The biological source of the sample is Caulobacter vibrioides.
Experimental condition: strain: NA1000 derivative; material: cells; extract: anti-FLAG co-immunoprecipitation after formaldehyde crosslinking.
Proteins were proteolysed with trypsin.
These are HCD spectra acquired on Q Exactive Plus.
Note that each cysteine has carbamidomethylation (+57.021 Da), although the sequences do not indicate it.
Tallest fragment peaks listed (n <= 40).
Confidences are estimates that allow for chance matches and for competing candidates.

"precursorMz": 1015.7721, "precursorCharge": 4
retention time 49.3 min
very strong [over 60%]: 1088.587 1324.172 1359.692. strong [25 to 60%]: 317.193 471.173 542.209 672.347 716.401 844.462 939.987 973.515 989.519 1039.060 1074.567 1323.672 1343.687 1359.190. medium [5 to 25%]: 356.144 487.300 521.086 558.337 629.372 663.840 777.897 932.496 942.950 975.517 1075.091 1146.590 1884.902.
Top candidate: TEGDRVIAQREEGLPLNVVVPEEDAPTATEQSAAAVAAR
Estimated probability: 90%
Other contenders: none
Modifications: none | Calculated mass: 4059.0509 Da | Error: +2.1 ppm | Intensity explained: 94% | Backbone bonds with an ion: 15 of 38
Peak assignments: 317.193 [y3], 487.300 [y5], 558.337 [y6], 629.372 [y7], 716.401 [y8], 844.462 [y9], 973.515 [y10], 1074.567 [y11], 1343.687 [y14], 672.347 [y14 2+], 1884.902 [y19], 942.950 [y19 2+], 777.897 [b14 2+], 939.987 [b17 2+], 989.519 [b18 2+], 1039.060 [b19 2+], 1088.587 [b20 2+], 1323.672 [b24 2+], 1359.190 [b25 2+], 663.840 [y14-NH3 2+], 356.144 [internal-PEE], 471.173 [internal-PEED], 542.209 [internal-PEEDA], 1324.172 [b24 2+ isotope], 1359.692 [b25 2+ isotope]